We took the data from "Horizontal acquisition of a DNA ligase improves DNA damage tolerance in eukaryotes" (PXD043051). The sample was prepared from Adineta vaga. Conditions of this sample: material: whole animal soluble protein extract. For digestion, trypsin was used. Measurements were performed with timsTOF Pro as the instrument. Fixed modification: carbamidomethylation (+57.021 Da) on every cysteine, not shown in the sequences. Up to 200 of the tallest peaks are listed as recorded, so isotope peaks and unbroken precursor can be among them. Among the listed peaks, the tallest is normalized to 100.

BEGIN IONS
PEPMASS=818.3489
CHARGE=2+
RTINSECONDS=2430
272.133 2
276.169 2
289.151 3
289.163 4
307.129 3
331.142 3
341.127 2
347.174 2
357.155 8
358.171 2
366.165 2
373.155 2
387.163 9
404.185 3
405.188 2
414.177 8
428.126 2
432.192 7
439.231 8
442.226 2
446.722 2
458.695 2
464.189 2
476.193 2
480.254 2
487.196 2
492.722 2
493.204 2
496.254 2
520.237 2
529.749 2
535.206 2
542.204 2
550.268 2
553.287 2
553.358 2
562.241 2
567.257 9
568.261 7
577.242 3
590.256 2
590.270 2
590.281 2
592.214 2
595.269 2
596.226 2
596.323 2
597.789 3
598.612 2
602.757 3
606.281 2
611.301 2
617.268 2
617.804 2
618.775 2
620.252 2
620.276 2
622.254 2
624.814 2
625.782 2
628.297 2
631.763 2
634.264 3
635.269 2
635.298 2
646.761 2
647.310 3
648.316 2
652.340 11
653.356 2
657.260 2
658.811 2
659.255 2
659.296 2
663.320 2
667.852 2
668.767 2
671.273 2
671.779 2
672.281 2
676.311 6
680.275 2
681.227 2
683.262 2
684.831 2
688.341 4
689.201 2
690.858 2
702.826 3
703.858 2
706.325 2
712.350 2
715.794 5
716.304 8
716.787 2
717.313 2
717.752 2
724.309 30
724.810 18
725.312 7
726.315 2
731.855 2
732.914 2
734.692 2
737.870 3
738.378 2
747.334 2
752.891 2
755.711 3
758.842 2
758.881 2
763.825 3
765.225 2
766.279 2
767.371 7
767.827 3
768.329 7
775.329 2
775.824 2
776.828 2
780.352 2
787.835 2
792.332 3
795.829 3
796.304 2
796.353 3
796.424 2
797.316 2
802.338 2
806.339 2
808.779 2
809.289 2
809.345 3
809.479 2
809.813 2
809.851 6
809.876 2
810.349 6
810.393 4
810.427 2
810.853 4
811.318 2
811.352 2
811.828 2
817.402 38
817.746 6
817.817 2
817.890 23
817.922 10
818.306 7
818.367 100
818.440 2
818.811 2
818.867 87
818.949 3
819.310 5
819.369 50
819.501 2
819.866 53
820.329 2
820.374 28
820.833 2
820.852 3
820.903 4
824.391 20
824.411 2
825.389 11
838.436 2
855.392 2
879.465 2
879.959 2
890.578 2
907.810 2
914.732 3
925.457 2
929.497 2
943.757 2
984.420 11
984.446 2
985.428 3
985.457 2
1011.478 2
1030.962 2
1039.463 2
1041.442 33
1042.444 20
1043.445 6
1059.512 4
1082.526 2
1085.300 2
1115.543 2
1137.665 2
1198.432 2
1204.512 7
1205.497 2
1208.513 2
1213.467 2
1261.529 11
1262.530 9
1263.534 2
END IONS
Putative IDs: {"TSWGYGCGDGGVYTR": "99%"}
Modifications: only the fixed ones; Chemical formula: C70H98N20O24S; Theoretical neutral mass: 1634.6784 Da; Precursor mass error: +3.0 ppm; Share of listed intensity explained: 26%; Backbone bonds with an ion: 11 of 14; Residues the ladder does not order: G10-V12, T14-R15
Peak annotations: y2 at 276.17, SWG internal at 331.14, a3 at 347.17, b3-H2O at 357.16, y8-NH3^2 at 404.19, b4-H2O at 414.18, b4 at 432.19, y3 at 439.23, y9^2 at 492.72, b5-H2O at 577.24, y11^2 at 602.76, y12-H2O^2 at 622.25, b6-H2O at 634.26, b6-H2O iso1 at 635.27, y6 at 652.34, y13-NH3^2 at 715.79, y13^2 at 724.31, y13^2 iso1 at 724.81, y13^2 iso2 at 725.31, y7 at 767.37, y14^2 at 767.83, precursor-H2O^2 at 809.35, y8 at 824.39, y8 iso1 at 825.39, y9 at 984.42, y9 iso1 at 985.43, y10 at 1041.44, y10 iso1 at 1042.44, y10 iso2 at 1043.45, y11 at 1204.51, y12 at 1261.53, y12 iso1 at 1262.53, y12 iso2 at 1263.53